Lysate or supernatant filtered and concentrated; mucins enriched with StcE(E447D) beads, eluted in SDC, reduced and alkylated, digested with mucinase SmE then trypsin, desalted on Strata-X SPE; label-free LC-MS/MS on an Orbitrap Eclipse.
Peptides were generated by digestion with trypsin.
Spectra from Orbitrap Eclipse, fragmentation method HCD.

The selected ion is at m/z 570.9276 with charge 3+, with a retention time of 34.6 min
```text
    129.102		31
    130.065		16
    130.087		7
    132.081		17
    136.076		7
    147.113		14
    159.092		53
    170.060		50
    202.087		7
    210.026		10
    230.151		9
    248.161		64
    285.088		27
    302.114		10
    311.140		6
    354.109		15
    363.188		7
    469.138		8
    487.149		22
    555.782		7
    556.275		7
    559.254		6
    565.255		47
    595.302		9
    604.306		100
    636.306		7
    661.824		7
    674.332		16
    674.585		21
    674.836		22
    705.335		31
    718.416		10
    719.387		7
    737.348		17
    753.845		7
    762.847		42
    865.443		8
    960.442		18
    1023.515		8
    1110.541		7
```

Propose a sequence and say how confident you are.
WDSDPSGTKTC(+57.02)IDTK [0.99]

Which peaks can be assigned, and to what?
m/z 129.102: y1-H2O
m/z 130.087: y1-NH3
m/z 147.113: y1
m/z 159.092: imm W
m/z 230.151: y2-H2O
m/z 248.161: y2
m/z 302.114: b2
m/z 363.188: y3
m/z 555.782: y10++
m/z 565.255: precursor-NH3+++
m/z 595.302: y11-H2O++
m/z 604.306: y11++
m/z 636.306: y5
m/z 661.824: y12++
m/z 705.335: y13++
m/z 737.348: y6
m/z 753.845: y14-H2O++
m/z 762.847: y14++
m/z 865.443: y7
m/z 1023.515: y9
m/z 1110.541: y10